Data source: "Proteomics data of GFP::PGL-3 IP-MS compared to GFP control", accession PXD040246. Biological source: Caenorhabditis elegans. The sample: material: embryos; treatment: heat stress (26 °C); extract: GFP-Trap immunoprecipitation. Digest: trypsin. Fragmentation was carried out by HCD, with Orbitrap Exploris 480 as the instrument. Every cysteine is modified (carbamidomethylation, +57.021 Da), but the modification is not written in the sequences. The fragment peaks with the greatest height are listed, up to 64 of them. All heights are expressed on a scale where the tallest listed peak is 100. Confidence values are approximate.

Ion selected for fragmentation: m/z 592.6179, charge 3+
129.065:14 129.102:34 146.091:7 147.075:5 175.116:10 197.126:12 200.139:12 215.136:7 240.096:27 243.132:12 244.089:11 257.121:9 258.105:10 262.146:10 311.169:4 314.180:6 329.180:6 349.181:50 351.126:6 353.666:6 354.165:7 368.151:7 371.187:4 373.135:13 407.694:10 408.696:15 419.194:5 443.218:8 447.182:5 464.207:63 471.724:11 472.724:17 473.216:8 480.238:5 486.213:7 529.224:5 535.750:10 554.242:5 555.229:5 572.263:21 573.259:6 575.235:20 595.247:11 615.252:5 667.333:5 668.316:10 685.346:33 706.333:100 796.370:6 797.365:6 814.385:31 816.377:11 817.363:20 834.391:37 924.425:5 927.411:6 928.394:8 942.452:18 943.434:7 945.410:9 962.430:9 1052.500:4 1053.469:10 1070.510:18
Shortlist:
#1 AKNEELEQQIEDSSR - 0.95
Modifications: none; Calculated mass: 1774.8333 Da; Precursor error: -0.8 ppm; Explained intensity: 82%; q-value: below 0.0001; Source protein: HoloCentric chromosome binding Protein (hcp-1, O76447); Location: 683-697
Explained peaks: 175.116 = y(1), 262.146 = y(2), 349.181 = y(3), 464.207 = y(4), 706.333 = y(6), 353.666 = y(6)(2+), 834.391 = y(7), 962.430 = y(8), 200.139 = b(2), 314.180 = b(3), 443.218 = b(4), 572.263 = b(5), 685.346 = b(6), 814.385 = b(7), 407.694 = b(7)(2+), 942.452 = b(8), 471.724 = b(8)(2+), 1070.510 = b(9), 535.750 = b(9)(2+), 447.182 = y(4)-NH3, 575.235 = y(5)-H2O, 816.377 = y(7)-H2O, 817.363 = y(7)-NH3, 408.696 = y(7)-H2O(2+), 945.410 = y(8)-NH3, 472.724 = y(8)-H2O(2+), 473.216 = y(8)-NH3(2+), 554.242 = b(5)-H2O, 555.229 = b(5)-NH3, 667.333 = b(6)-H2O, 668.316 = b(6)-NH3, 796.370 = b(7)-H2O, 797.365 = b(7)-NH3, 924.425 = b(8)-H2O, 1052.500 = b(9)-H2O, 1053.469 = b(9)-NH3, 215.136 = internal EL-CO, 240.096 = internal EQ-H2O, 243.132 = internal EL, 244.089 = internal NE, 257.121 = internal QQ, 258.105 = internal EQ, 371.187 = internal LEQ, 373.135 = internal NEE, 486.213 = internal NEEL